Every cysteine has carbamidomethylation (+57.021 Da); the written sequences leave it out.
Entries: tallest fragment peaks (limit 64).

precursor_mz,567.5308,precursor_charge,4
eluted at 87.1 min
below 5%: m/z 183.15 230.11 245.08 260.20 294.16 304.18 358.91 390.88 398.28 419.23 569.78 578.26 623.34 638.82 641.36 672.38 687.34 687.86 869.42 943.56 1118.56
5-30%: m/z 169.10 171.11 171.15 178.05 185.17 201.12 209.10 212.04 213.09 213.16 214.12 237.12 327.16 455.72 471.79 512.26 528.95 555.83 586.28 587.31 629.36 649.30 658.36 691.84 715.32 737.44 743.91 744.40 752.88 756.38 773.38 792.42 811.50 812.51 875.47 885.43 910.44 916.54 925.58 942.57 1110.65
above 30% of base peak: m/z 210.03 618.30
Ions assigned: 419.23 y4; 587.31 y6 +PA; 294.16 y6²⁺; 658.36 y7 +A; 773.38 y8 +D; 910.44 y9 +H; 455.72 y9²⁺; 512.26 y10²⁺ +L; 569.78 y11²⁺ +D; 618.30 y12²⁺ +P; 691.84 y13²⁺ +F; 171.11 b2 +GI; 398.28 b4 +KV; 641.36 b6 +NE; 756.38 b7 +D; 885.43 b8 +E; 201.12 y2-NH3; 237.12 y5-NH3²⁺; 327.16 int APAS; 578.26 int PDLHD; 649.30 int PDLHDA
Ranking: {"GIKVNEDEFPDLHDAPASNAK": "99%"}
Modifications: none | Formula: C98H151N27O35 | Calculated monoisotopic mass: 2266.0866 Da | Mass error: +3.3 ppm | Bonds covered: 13 of 20 | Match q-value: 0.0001 | Order not fixed by the main ion series: G1-I2, K3-V4, N5-E6, P16-A17, S18-K21

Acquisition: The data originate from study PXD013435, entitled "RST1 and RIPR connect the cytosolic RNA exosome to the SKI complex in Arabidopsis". Source organism: Arabidopsis thaliana. Flower buds lysed in Tris/NaCl/Triton buffer; anti-GFP (or anti-HA control) magnetic microbead IP on MACS columns; on-bead elution, trypsin digestion; nanoLC-MS/MS on EASY-nLC 1000 with Q Exactive Plus. The sample: strain: Col-0; material: flower buds. Digestion enzyme: trypsin.